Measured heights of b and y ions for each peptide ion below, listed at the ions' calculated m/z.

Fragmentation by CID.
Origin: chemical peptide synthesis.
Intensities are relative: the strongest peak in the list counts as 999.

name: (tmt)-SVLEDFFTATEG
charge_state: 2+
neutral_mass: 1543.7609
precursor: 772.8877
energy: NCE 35
moz: [306.130, 317.202, 377.167, 416.271, 478.214, 529.355, 625.283, 658.397, 773.424, 887.378, 920.493, 1016.421, 1067.561, 1129.505, 1168.609, 1239.646, 1340.694]
h: [290, 97, 64, 193, 338, 209, 306, 370, 48, 113, 435, 81, 838, 97, 387, 999, 338]
ann: ["y3+", "b1+", "y4+", "b2+", "y5+", "b3+", "y6+", "b4+", "b5+", "y8+", "b6+", "y9+", "b7+", "y10+", "b8+", "b9+", "b10+"]

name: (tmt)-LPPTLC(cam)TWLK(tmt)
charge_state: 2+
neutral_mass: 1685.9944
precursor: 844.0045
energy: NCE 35
moz: [343.254, 376.276, 489.360, 624.355, 672.881, 675.439, 751.492, 776.487, 936.517, 1049.602, 1150.649, 1198.649, 1247.702, 1311.733, 1344.755]
h: [150, 50, 40, 20, 999, 40, 10, 40, 50, 30, 20, 10, 40, 20, 420]
ann: ["b1+", "y1+", "y2+", "y8++", "y9++", "y3+", "b5+", "y4+", "y5+", "y6+", "y7+", "b8+", "y8+", "b9+", "y9+"]

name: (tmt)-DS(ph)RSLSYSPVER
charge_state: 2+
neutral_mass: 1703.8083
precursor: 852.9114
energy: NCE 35
moz: [304.162, 345.197, 500.283, 512.195, 519.267, 559.758, 587.315, 597.317, 651.800, 668.297, 680.816, 701.334, 750.378, 755.329, 765.856, 837.410, 868.413, 950.494, 1037.526, 1118.508, 1193.627, 1205.540, 1302.593, 1360.626, 1401.661, 1530.704]
h: [30, 999, 320, 40, 10, 20, 230, 40, 20, 100, 320, 20, 200, 500, 290, 320, 40, 120, 130, 120, 60, 70, 20, 999, 40, 270]
ann: ["y2+", "b1+", "y4+", "b2+", "y9++", "b7++", "y5+", "y10++", "b9++", "b3+", "y11++", "b10++", "y6+", "b4+", "b11++", "y7+", "b5+", "y8+", "y9+", "b7+", "y10+", "b8+", "b9+", "y11+", "b10+", "b11+"]

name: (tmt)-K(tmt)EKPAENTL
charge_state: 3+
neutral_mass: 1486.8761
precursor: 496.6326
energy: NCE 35
moz: [233.150, 347.193, 422.786, 451.235, 471.313, 476.235, 506.831, 571.353, 628.374, 644.325, 678.898]
h: [48, 32, 999, 32, 16, 113, 145, 290, 306, 209, 193]
ann: ["y2+", "y3+", "b3++", "y8++", "b4++", "y4+", "b5++", "b6++", "b7++", "y6+", "b8++"]